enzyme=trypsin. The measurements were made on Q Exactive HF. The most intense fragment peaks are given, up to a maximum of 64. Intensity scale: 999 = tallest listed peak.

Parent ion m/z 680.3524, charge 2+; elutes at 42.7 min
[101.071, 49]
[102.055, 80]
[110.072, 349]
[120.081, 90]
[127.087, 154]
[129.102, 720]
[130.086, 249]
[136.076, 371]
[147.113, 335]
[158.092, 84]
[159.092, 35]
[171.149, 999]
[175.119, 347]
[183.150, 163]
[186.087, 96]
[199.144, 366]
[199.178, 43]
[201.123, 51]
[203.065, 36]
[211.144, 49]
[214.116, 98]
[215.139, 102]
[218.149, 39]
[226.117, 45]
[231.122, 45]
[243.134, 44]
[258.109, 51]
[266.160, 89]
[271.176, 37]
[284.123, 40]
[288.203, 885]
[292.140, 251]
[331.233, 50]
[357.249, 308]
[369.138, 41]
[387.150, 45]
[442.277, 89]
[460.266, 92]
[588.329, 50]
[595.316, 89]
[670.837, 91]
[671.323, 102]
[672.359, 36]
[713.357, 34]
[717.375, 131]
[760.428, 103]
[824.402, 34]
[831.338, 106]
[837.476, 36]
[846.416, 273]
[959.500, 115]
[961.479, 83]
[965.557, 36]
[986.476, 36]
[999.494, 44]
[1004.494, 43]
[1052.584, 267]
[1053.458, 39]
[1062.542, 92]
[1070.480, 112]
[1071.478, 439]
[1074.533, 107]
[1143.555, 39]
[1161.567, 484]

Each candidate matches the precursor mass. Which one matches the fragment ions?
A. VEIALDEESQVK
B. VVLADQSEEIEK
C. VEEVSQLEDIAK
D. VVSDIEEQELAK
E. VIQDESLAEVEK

The peptide is VVSDIEEQELAK (D).

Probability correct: 0.99
Marked peaks: 101.07 (immonium Q), 102.06 (immonium E), 129.10 (y1-H2O), 130.09 (y1-NH3), 147.11 (y1), 171.15 (a2), 199.14 (b2), 201.12 (y2-NH3), 218.15 (y2), 331.23 (y3), 369.14 (EEQ-H2O internal), 387.15 (EEQ internal), 588.33 (y5), 717.38 (y6), 846.42 (y7), 959.50 (y8), 1074.53 (y9), 1143.56 (y10-H2O), 1161.57 (y10)